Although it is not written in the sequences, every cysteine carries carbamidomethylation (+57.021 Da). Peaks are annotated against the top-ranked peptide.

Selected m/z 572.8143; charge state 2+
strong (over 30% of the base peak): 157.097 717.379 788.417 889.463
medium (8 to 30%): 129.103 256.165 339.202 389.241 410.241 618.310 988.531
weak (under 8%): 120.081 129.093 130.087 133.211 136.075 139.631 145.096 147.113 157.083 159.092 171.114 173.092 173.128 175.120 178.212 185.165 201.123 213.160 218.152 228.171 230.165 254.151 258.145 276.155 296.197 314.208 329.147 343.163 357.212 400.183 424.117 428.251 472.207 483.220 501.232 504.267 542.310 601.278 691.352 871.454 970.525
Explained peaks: y(1) = 147.113, y(2) = 276.155, y(3) = 389.241, y(4) = 504.267, y(5) = 618.310, y(6) = 717.379, y(7) = 788.417, y(8) = 889.463, y(9) = 988.531, b(1) = 157.097, b(2) = 256.165, b(3) = 357.212, b(4) = 428.251, y(1)-NH3 = 130.087, y(2)-H2O = 258.145, y(5)-NH3 = 601.278, y(8)-H2O = 871.454, y(9)-H2O = 970.525, b(3)-H2O = 339.202, b(4)-H2O = 410.241, a(1) = 129.103, a(2) = 228.171, internal TA-CO = 145.096, internal AV = 171.114, internal TA = 173.092, internal VT-CO = 173.128, internal VT = 201.123, internal VND = 329.147, internal NDI = 343.163, internal AVND = 400.183, internal NDIE = 472.207
Assignment: [Carbamyl]-LVTAVNDIEK (85%)
Calculated monoisotopic mass: 1143.6136 Da
Intensity explained: 90%
Bonds covered: 9 of 9
Precursor neutral mass: 1143.614 Da

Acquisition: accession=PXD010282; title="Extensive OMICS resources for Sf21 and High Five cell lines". Species in the dataset: Spodoptera frugiperda and Trichoplusia ni. The sample: strain: High Five; material: cells; extract: tryptic peptides, high pH reversed-phase prefractionated; method: MaxQuant Andromeda peak list, HCD FTMS. The enzyme used for digestion was trypsin. The software merged each recognised isotope cluster into one peak at charge 1.